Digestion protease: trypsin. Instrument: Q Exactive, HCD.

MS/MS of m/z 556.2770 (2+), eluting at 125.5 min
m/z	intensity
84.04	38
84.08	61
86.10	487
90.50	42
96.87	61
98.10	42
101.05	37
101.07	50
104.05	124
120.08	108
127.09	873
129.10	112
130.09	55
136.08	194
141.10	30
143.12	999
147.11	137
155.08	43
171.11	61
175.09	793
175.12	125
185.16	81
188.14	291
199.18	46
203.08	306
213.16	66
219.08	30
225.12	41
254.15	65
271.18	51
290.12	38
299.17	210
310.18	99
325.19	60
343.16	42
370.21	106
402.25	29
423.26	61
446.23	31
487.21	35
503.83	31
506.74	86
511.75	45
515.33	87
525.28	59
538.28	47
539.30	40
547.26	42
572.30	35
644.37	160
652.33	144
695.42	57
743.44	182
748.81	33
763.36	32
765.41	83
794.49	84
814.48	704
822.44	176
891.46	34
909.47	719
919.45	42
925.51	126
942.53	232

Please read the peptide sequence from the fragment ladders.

For the precursor at m/z 556.2770 in charge state 2+, the neutral mass is 1110.539 Da.

In the y series, reading runs from the C-terminus and begins at water plus a proton (19.018):
y1 147.11: +128.09 = K
y2 310.18: +163.07 = Y
y3 423.26: +113.08 = L/I
y4 538.28: +115.02 = D
y5 652.33: +114.05 = N
y6 765.41: +113.08 = L/I
y7 822.44: +57.03 = G
y8 909.47: +87.03 = S
Last y ion to whole peptide (MH+): 202.08 = possibly A + M, or D + S, or T + T (order not shown)

Beginning at a proton (1.007), read the b ions from the N-terminus:
b2 203.08: +202.07 = possibly A + M, or D + S (order not shown)
b3 290.12: +87.04 = S

So far the sequence reads <202.07>SGLNDLYK, with masses in place of the unread parts. Read L as L or I.

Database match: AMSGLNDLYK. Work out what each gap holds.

202.07 Da is AM, whose residues add up to 202.078.
Its calculated mass is 1110.538 Da, and the precursor gives 1110.539.

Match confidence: high
Assignments: 175.09 (a2); 909.47 (y8); 86.10 (imm(L/I)); 203.08 (b2); 136.08 (imm(Y)); 822.44 (y7); 652.33 (y5); 147.11 (y1); 104.05 (imm(M)); 129.10 (y1-H2O); 310.18 (y2); 765.41 (y6); 84.08 (imm(K-NH3)); 423.26 (y3); 130.09 (y1-NH3); 538.28 (y4); 511.75 (y9-H2O²⁺); 343.16 (int. LND); 290.12 (b3); 891.46 (y8-H2O); 446.23 (y8-H2O²⁺)